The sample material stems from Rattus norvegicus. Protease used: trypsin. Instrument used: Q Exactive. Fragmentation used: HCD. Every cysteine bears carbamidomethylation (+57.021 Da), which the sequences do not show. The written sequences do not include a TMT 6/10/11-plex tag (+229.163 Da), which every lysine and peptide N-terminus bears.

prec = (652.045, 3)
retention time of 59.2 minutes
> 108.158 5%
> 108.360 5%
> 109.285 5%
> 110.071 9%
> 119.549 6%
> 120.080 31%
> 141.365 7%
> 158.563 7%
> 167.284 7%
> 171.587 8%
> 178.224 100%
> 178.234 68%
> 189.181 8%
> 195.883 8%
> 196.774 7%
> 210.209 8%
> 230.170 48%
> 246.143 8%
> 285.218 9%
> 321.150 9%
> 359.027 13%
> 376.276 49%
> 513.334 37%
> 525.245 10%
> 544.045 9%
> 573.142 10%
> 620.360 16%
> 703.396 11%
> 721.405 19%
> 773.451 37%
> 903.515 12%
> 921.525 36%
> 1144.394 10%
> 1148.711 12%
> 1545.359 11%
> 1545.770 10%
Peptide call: AFTATLSLFPYHK
Posterior probability: 0.99
Calculated monoisotopic mass: 1953.1130 Da | Share of listed intensity explained: 44% | Bonds covered: 6 of 12 | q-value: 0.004 | Source protein: Nardilysin (Nrdc, P47245) | Species: Rattus norvegicus | Measured neutral mass: 1953.113 Da
Annotation: 376.28 y1 | 513.33 y2 | 773.45 y4 | 620.36 b4 | 721.41 b5 | 921.53 b7 | 903.52 b7-H2O | 110.07 immonium H | 120.08 immonium F | 230.17 tag ion